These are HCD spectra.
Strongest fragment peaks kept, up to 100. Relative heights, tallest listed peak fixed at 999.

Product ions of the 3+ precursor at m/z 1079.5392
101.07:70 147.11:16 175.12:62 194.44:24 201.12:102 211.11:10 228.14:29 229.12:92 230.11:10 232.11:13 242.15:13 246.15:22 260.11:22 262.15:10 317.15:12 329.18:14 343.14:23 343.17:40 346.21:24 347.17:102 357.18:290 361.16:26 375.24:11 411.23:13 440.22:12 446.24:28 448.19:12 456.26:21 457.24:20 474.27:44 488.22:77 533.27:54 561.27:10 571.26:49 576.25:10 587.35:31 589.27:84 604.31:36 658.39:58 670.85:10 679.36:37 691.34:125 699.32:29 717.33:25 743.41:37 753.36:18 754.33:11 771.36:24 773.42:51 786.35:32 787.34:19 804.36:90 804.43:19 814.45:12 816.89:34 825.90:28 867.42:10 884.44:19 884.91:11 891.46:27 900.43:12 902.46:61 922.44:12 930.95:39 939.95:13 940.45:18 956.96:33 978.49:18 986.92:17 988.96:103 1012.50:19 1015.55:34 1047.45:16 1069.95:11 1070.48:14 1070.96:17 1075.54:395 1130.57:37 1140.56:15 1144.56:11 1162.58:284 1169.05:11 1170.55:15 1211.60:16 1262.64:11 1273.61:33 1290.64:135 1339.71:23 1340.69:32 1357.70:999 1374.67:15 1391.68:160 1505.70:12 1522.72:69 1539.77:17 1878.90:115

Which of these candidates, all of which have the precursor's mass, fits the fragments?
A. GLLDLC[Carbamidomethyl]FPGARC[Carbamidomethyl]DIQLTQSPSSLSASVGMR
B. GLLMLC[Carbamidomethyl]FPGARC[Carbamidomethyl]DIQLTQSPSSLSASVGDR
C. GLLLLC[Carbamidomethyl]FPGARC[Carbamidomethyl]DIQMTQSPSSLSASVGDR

The answer is C, GLLLLC[Carbamidomethyl]FPGARC[Carbamidomethyl]DIQMTQSPSSLSASVGDR. The b and y ions that match come to 1 for A, 14 for B and 17 for C.

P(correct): 98%
Fragment ions: 101.07 [Q immonium], 175.12 [y1], 317.15 [internal TQS], 347.17 [y3], 357.18 [internal DIQ], 361.16 [internal QMT], 446.24 [y4], 448.19 [internal MTQS], 488.22 [internal DIQM], 533.27 [y5], 604.31 [y6], 691.34 [y7], 753.36 [y15-NH3²⁺], 804.43 [y8], 816.89 [y16-H2O²⁺], 825.90 [y16²⁺], 891.46 [y9], 930.95 [y18-H2O²⁺], 939.95 [y18²⁺], 940.45 [y18²⁺ isotope], 978.49 [y10], 1075.54 [y11], 1144.56 [y12-H2O], 1162.58 [y12], 1273.61 [y13-NH3], 1290.64 [y13], 1374.67 [y14-NH3], 1391.68 [y14], 1505.70 [y15-NH3], 1522.72 [y15], 1878.90 [y18]